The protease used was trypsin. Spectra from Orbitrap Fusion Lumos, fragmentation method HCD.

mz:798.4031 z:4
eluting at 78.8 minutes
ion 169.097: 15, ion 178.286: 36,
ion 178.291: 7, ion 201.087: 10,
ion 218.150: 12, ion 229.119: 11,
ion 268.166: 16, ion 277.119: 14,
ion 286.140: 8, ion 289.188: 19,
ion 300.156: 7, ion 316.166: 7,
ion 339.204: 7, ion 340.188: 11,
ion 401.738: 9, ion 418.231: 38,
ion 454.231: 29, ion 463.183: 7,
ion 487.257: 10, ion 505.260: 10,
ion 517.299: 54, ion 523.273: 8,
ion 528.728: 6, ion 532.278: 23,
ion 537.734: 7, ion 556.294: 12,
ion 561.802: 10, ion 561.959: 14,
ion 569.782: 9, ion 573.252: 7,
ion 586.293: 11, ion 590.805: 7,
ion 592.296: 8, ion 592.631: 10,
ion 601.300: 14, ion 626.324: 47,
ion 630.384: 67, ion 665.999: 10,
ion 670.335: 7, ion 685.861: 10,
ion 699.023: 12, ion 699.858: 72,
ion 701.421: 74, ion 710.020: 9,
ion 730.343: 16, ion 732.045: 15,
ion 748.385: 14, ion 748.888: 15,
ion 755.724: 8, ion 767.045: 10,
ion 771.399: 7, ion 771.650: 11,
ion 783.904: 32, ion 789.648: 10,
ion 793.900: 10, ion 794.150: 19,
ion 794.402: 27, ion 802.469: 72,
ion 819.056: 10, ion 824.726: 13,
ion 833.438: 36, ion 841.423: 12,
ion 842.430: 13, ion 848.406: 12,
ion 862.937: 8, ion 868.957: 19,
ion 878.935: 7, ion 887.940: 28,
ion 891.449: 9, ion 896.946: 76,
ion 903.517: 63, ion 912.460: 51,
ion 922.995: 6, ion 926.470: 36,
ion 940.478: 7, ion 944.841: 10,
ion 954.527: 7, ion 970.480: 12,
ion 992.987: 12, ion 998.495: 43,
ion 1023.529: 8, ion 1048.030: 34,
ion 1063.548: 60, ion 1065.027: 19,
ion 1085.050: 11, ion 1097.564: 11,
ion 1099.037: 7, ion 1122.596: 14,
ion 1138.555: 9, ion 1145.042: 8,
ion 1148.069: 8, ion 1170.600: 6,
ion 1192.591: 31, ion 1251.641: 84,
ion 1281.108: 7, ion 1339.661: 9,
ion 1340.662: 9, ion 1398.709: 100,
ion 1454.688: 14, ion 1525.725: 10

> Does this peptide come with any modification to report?
Yes. Modification list: carbamidomethylation on C21.

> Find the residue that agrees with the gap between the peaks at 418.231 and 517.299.
They sit 99.068 apart, and that matches valine (V) (residue mass 99.068).

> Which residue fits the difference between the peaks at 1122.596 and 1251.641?
Gap of 129.045 observed, consistent with residue mass 129.043 for glutamate (E).

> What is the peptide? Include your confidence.
- LDGASLHFAPLEFPAVADFEC(cam)TTALVEAAK (0.99)

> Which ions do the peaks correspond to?
1398.709 (b13), 1251.641 (b12), 896.946 (y17 2+), 701.421 (y7), 699.858 (b13 2+), 802.469 (y8), 630.384 (y6), 903.517 (y9), 1063.548 (y10), 517.299 (y5), 912.460 (b9), 626.324 (b12 2+), 418.231 (y4), 833.438 (b16 2+), 926.470 (b18 2+), 783.904 (b15 2+), 1192.591 (y11), 454.231 (int. PAVAD), 887.940 (y17-H2O 2+), 794.402 (precursor-NH3 4+ iso1), 532.278 (y10 2+), 289.188 (y3), 794.150 (precursor-NH3 4+), 868.957 (b17 2+), 268.166 (int. PAV), 169.097 (int. AP), 748.888 (b14 2+ iso1), 1122.596 (b11), 601.300 (int. PAVADF), 1454.688 (y13), 748.385 (b14 2+), 277.119 (int. EF), 970.480 (y18 2+), 841.423 (b8), 218.150 (y2), 229.119 (b2), 340.188 (int. PLE), 793.900 (precursor-H2O 4+), 1525.725 (y14), 487.257 (int. PLEF), 505.260 (b10 2+), 561.802 (b11 2+), 201.087 (int. EA), 1340.662 (y12 iso1), 1339.661 (y12), 401.738 (y8 2+), 523.273 (y10-H2O 2+), 286.140 (b3), 670.335 (y12 2+), 339.204 (int. PAVA), 316.166 (int. FAP), 1281.108 (b24 2+), 300.156 (int. VEA), 463.183 (int. ADFE)

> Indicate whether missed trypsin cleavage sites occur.
Zero missed sites.

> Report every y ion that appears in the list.
y2, y3, y4, y5, y6, y7, y8, y9, y10, y11, y12, y13, y14, y17 and y18.